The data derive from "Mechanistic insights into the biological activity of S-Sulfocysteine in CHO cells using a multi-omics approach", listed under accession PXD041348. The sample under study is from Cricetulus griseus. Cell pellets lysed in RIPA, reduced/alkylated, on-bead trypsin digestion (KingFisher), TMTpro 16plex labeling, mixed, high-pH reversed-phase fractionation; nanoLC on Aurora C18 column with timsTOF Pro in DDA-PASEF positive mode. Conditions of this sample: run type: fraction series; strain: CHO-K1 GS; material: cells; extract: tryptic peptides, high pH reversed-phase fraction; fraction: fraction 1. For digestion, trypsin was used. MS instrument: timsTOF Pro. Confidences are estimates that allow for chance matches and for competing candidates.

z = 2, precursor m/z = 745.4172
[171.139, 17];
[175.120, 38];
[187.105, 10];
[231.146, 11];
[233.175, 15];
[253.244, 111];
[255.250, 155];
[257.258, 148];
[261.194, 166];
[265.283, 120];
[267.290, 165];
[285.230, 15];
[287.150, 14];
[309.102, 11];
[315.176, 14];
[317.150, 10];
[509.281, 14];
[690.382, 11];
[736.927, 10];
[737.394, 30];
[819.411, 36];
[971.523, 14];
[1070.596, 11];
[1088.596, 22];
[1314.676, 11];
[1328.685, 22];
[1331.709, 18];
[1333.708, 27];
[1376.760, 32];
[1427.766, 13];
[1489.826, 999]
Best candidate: (tmtpro)-DVNGEVVAVQR (fairly confident)
Modifications: a TMTpro tag on the N-terminus; Formula: C57[13C]7H109N17[15N]2O21; Theoretical neutral mass: 1488.8221 Da; Error: -1.5 ppm; Backbone bonds with an ion: 6 of 10; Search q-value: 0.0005; Order not shown by the fragments: N3-G4, V6-A8, V9-Q10
Ion assignments:
175.12 y1
971.52 y9
1070.60 y10
690.38 b4
819.41 b5
1088.60 b8
1489.83 precursor